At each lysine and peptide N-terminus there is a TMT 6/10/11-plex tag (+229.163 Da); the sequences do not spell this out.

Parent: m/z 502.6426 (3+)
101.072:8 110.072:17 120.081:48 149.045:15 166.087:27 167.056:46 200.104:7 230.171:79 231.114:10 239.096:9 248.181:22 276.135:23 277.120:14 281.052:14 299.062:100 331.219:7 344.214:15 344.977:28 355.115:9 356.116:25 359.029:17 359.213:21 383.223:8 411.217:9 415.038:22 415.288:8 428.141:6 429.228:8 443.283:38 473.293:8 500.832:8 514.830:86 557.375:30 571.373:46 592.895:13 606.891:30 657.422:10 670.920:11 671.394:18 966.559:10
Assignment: NVIDKLAQF
Probability correct: 0.99
PTMs: only the fixed ones; Explained intensity: 48%; Cleavages seen: 7 of 8; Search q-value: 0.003
Annotated peaks:
101.072 8 Q immonium
110.072 17 unknown
120.081 48 F immonium
149.045 15 unknown
166.087 27 y1+
167.056 46 unknown
200.104 7 unknown
230.171 79 cleaved tag
231.114 10 unknown
239.096 9 unknown
248.181 22 unknown
276.135 23 y2-H2O+
277.120 14 y2-NH3+
281.052 14 unknown
299.062 100 unknown
331.219 7 unknown
344.214 15 b1+
344.977 28 unknown
355.115 9 unknown
356.116 25 unknown
359.029 17 unknown
359.213 21 unknown
383.223 8 unknown
411.217 9 unknown
415.038 22 unknown
415.288 8 a2+
428.141 6 unknown
429.228 8 unknown
443.283 38 b2+
473.293 8 unknown
500.832 8 unknown
514.830 86 b5++
557.375 30 unknown
571.373 46 b6++
592.895 13 unknown
606.891 30 b7++
657.422 10 unknown
670.920 11 b8++
671.394 18 b4+
966.559 10 unknown

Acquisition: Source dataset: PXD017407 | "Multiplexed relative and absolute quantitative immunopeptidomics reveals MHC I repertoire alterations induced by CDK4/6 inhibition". In terms of species, the sample is from Homo sapiens. Sample conditions: strain: SK-MEL-28; material: cultured cells; extract: MHC class I immunoprecipitated peptides. Digestion enzyme: trypsin. The fragmentation method was HCD, and the measurements were made on Q Exactive HF.